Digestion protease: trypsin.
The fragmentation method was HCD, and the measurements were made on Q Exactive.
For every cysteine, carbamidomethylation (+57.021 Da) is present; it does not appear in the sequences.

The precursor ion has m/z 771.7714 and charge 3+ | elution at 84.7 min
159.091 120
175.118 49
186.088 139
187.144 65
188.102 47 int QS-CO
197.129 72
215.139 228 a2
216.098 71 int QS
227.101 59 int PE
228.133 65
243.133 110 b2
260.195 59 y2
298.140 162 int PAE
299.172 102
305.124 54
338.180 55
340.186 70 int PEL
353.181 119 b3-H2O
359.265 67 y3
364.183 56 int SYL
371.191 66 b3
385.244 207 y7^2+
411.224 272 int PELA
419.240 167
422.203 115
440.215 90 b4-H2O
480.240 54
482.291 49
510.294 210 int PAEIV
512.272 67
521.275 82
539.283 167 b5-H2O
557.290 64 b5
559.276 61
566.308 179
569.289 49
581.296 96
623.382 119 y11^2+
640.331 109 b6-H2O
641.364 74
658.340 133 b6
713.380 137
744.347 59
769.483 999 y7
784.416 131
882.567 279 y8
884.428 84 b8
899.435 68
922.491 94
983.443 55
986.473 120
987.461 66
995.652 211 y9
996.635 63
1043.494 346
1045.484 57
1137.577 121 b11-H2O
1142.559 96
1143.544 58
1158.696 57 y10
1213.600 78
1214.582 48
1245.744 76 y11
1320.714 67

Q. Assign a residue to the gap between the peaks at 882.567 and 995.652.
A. It works out to 113.085, which fits leucine or isoleucine (L/I) (residue mass 113.084).

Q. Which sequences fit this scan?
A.
1) EIQSVTPELASYLIPAEIVIK: firm, 99%

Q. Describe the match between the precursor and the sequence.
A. The calculated m/z is 771.7699, so the error is +1.9 ppm.

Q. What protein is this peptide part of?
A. Fatty acid synthase (PSYICH_LOCUS3221, A0A9P0G9W7), residues 2037 to 2057.

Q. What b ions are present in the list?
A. b2, b3, b5, b6 and b8.

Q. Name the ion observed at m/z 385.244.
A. The signal at m/z 385.244 is annotated y7^2+: the last 7 residues (PAEIVIK), charge 2+.